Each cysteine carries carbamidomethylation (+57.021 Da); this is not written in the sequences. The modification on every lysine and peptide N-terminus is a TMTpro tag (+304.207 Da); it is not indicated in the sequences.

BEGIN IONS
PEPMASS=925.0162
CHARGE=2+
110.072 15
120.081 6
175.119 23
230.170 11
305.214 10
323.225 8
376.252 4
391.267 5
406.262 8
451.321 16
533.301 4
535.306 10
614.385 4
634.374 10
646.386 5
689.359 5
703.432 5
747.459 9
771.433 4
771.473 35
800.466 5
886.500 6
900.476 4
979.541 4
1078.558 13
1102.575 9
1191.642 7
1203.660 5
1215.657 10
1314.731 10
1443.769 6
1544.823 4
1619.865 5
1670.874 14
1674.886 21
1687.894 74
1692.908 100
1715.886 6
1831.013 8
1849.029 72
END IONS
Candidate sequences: {"TEVLSEDLLQIER": "near certain"}
Modifications: only the fixed ones
Precursor mass error: +0.7 ppm
Matched intensity: 41%
Backbone bonds with an ion: 8 of 12
Source protein: Rho GTPase-activating protein 17 (ARHGAP17, Q68EM7)
Organism: Homo sapiens
Neutral mass: 1848.018 Da
Order taken from the database: S5-E6, L9-E12
Marked peaks:
175.12  y1
305.21  tag ion
406.26  b1
535.31  b2
634.37  b3
747.46  b4
771.47  y6
886.50  y7
1078.56  b7
1102.58  y9
1191.64  b8
1215.66  y10
1314.73  y11
1443.77  y12
1849.03  p

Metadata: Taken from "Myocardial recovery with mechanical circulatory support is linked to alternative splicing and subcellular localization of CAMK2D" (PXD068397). The sample comes from Homo sapiens. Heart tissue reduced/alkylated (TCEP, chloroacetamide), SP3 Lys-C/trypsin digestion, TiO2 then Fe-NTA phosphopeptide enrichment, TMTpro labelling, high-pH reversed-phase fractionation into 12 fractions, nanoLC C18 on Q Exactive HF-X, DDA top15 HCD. Protein cleavage by trypsin. The measurements were made on Q Exactive HF-X. The peak lists were processed by MaxQuant, which moves fragments of known charge to their 1+ m/z.